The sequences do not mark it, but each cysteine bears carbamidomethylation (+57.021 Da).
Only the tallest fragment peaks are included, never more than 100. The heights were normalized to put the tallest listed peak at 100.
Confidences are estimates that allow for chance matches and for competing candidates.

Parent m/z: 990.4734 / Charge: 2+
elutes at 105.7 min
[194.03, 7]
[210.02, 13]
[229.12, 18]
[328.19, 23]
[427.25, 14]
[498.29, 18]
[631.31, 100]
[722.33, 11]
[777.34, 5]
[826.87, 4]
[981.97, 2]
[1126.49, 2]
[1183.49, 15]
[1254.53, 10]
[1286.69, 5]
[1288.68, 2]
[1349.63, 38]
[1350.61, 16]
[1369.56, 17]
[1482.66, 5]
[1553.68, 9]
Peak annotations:
y7 631.31
y12 1126.49
y13 1183.49
y14 1254.53
y15 1369.56
y16 1482.66
y17 1553.68
y17++ 777.34
y18++ 826.87
b2 229.12
b3 328.19
b4 427.25
b5 498.29
b14 1349.63
precursor-NH3++ 981.97
Leading candidate: DIVVAIDAGHGGEDPGASGSR
Confidence: 0.90
Formula: C81H130N26O32
Protein: N-acetylmuramoyl-L-alanine amidase AmiC (amiC, Q88DD0)
Species: Pseudomonas putida
Neutral mass: 1978.932 Da

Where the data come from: Source organism: Pseudomonas putida KT2440. Conditions of this sample: strain: PaW85 (KT2440 isogenic); material: whole cells; genotype: wild type; medium: M9 glucose + casamino acids; time: mid-log phase. Proteins were proteolysed with trypsin. Spectra from LTQ Orbitrap XL.